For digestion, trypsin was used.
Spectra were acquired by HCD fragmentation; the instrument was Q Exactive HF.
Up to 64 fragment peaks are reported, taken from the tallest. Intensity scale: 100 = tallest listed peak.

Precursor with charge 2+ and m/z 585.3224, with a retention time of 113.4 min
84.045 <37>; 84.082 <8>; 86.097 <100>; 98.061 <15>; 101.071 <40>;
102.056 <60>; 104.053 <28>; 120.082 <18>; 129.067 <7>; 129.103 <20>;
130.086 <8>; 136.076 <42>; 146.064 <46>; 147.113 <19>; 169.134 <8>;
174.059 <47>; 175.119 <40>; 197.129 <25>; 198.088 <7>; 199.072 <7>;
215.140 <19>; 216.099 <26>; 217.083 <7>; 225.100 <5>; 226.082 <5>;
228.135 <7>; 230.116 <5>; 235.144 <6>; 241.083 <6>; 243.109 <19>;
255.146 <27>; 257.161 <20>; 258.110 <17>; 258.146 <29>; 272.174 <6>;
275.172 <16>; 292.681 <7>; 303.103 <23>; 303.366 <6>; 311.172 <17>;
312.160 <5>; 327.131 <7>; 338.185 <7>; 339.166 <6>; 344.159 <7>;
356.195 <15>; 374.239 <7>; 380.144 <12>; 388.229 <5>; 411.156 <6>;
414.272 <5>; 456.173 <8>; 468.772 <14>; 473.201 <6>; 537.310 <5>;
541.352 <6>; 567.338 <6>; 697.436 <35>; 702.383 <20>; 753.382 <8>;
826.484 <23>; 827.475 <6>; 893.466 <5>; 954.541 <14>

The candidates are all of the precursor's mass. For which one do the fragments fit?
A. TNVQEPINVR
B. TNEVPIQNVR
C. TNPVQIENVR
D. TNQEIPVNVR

D - TNQEIPVNVR. How many b and y ions does each candidate match? 4 for A, 4 for B, 4 for C and 9 for D.

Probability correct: 0.99
Assigned peaks:
* 175.119 = y1
* 388.229 = y3
* 292.681 = y5^2
* 697.436 = y6
* 826.484 = y7
* 954.541 = y8
* 216.099 = b2
* 344.159 = b3
* 473.201 = b4
* 257.161 = y2-17
* 468.772 = y8-18^2
* 198.088 = b2-18
* 199.072 = b2-17
* 327.131 = b3-17
* 456.173 = b4-17
* 311.172 = internal PVN
* 84.045 = Imm-E-18
* 86.097 = Imm-L/I
* 101.071 = Imm-Q
* 102.056 = Imm-E